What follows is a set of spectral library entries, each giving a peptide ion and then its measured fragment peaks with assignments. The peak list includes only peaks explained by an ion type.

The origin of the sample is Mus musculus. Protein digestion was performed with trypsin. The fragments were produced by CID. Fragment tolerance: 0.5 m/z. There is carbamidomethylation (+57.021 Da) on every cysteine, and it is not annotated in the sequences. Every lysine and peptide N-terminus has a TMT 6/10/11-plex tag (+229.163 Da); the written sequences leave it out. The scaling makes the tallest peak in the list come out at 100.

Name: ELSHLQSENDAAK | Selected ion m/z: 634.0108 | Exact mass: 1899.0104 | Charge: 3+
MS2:
348.71 (rel. 11) = b4²⁺,
376.15 (rel. 18) = y1,
377.10 (rel. 3) = y1+i,
405.22 (rel. 12) = b5²⁺,
447.16 (rel. 27) = y2,
448.10 (rel. 3) = y2+i,
469.25 (rel. 48) = b6²⁺,
503.88 (rel. 8) = b7-H2O²⁺,
512.75 (rel. 15) = b7²⁺,
518.22 (rel. 30) = y3,
519.18 (rel. 4) = y3+i,
546.21 (rel. 5) = y8²⁺,
559.15 (rel. 4) = b3,
568.34 (rel. 16) = b8-H2O²⁺,
577.26 (rel. 25) = b8²⁺,
602.84 (rel. 7) = y9²⁺,
616.15 (rel. 6) = y4-NH3,
628.04 (rel. 100) = parent-H2O³⁺,
691.81 (rel. 57) = b10²⁺,
696.18 (rel. 14) = b4,
697.33 (rel. 4) = b4+i,
727.28 (rel. 38) = b11²⁺,
747.15 (rel. 23) = y5,
748.23 (rel. 3) = y5+i,
771.28 (rel. 3) = y12²⁺,
809.37 (rel. 16) = b5,
876.20 (rel. 6) = y6,
963.22 (rel. 18) = y7,
964.15 (rel. 4) = y7+i
$$$$
Est. probability: 0.99

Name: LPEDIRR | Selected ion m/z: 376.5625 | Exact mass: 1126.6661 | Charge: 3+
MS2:
175.03 (rel. 7) = y1,
222.68 (rel. 100) = y3²⁺,
230.14 (rel. 17) = y5³⁺,
280.16 (rel. 9) = y4²⁺,
315.15 (rel. 3) = a1,
331.21 (rel. 11) = y2,
343.18 (rel. 3) = b1,
477.09 (rel. 3) = b6²⁺,
569.16 (rel. 4) = b3,
570.18 (rel. 2) = b3+i,
684.10 (rel. 37) = b4,
685.10 (rel. 7) = b4+i
$$$$
Est. probability: 0.98

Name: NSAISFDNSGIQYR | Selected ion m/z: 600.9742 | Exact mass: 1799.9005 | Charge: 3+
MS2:
338.18 (rel. 16) = y2,
419.35 (rel. 4) = y7²⁺,
466.18 (rel. 22) = y3,
467.24 (rel. 8) = y3+i,
476.83 (rel. 2) = y8²⁺,
482.88 (rel. 5) = b7²⁺,
502.23 (rel. 5) = b3,
539.80 (rel. 9) = b8²⁺,
574.69 (rel. 16) = b9-H2O²⁺ or b9-NH3²⁺,
579.15 (rel. 4) = y4,
583.18 (rel. 32) = b9²⁺,
593.77 (rel. 8) = y10²⁺,
595.10 (rel. 100) = parent-H2O³⁺,
611.92 (rel. 5) = b10²⁺,
615.19 (rel. 20) = b4,
616.32 (rel. 8) = b4+i,
636.27 (rel. 20) = y5,
637.25 (rel. 6) = y5+i,
668.51 (rel. 47) = b11²⁺,
684.23 (rel. 5) = b5-H2O,
702.23 (rel. 7) = b5,
703.18 (rel. 3) = b5+i,
732.61 (rel. 10) = b12²⁺,
814.03 (rel. 16) = b13²⁺,
837.35 (rel. 4) = y7,
838.30 (rel. 2) = y7+i,
1222.46 (rel. 2) = b10
$$$$
Est. probability: 0.99

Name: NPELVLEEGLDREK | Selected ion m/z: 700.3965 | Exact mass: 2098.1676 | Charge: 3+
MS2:
331.22 (rel. 44) = y3²⁺,
376.36 (rel. 43) = y1,
474.06 (rel. 86) = y6²⁺,
538.35 (rel. 49) = y7²⁺,
665.44 (rel. 84) = b4-H2O,
862.69 (rel. 22) = b13²⁺,
878.97 (rel. 100) = y13²⁺
$$$$
Est. probability: 0.99